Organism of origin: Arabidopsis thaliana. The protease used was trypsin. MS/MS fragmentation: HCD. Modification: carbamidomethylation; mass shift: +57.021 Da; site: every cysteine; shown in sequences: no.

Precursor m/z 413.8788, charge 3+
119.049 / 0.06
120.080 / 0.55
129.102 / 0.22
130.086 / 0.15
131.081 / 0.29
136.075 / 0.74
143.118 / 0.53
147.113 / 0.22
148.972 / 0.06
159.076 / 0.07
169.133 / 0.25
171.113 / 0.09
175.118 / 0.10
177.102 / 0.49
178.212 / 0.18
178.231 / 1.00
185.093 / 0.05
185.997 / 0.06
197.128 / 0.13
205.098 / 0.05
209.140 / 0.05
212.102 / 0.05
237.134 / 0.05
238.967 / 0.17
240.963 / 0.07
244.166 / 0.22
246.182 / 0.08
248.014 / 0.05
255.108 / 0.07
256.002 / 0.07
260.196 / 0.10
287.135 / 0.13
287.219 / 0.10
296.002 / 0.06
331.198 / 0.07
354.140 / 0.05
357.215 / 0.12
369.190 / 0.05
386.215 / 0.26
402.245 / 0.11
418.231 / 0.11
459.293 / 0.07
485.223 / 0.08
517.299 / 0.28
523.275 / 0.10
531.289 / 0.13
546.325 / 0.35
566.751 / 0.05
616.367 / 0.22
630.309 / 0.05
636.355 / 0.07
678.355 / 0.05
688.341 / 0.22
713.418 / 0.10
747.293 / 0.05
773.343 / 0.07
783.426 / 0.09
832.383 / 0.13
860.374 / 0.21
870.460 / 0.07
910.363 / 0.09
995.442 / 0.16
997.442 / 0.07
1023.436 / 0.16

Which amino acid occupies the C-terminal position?
Arginine (R)

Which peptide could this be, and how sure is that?
SANPSFLHPNR (99%)

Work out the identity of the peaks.
120.080 (immonium F); 131.081 (a2); 159.076 (b2); 175.118 (y1); 255.108 (b3-H2O); 369.190 (y3-NH3); 386.215 (y3); 523.275 (y4); 636.355 (y5); 783.426 (y6); 870.460 (y7)

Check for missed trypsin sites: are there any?
It has none.

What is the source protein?
Protein CHROMATIN REMODELING 4 (CHR4, F4KBP5), residues 1931 to 1941; the same sequence is also encoded elsewhere (other genes: 3).